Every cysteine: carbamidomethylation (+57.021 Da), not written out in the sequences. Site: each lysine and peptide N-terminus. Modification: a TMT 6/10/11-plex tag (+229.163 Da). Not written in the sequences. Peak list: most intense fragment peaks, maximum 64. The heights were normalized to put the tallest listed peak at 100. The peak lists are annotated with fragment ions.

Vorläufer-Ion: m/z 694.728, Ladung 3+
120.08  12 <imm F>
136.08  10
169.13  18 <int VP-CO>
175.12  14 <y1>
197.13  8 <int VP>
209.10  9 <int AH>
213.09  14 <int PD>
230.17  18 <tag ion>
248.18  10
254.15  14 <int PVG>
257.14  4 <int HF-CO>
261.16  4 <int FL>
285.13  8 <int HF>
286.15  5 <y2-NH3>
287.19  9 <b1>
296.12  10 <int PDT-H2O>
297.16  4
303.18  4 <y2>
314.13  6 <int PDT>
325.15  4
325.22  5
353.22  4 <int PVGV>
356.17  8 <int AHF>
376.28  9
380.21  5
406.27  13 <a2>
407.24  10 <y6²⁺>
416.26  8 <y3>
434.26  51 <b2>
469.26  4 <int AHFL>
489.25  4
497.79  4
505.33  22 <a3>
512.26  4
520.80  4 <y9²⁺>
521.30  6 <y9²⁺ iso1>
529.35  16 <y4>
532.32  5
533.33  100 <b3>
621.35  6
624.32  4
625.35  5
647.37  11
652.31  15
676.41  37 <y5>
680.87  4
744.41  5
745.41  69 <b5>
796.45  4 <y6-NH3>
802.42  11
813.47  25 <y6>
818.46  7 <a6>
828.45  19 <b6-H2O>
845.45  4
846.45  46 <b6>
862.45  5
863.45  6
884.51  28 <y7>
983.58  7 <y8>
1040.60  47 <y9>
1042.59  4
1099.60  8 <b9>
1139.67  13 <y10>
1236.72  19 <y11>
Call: GFVPDTPVGVAHFLLQR 99%
Chemical formula: C95[13C]4H153N24[15N]O24; Monoisotopic mass: 2081.1625 Da; Bond coverage: 15 of 16; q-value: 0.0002; Protein's organism: Homo sapiens

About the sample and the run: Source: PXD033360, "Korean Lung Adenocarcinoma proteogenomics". This one is from Homo sapiens. Conditions of this sample: material: lung tissue; clinical group: never-smoker lung adenocarcinoma without EGFR or ALK alteration; extract: tryptic peptides, high-pH reversed-phase fraction, global proteome; fraction: 21. Protein digestion was performed with trypsin. For these measurements the instrument was Q Exactive and fragmentation was done by HCD.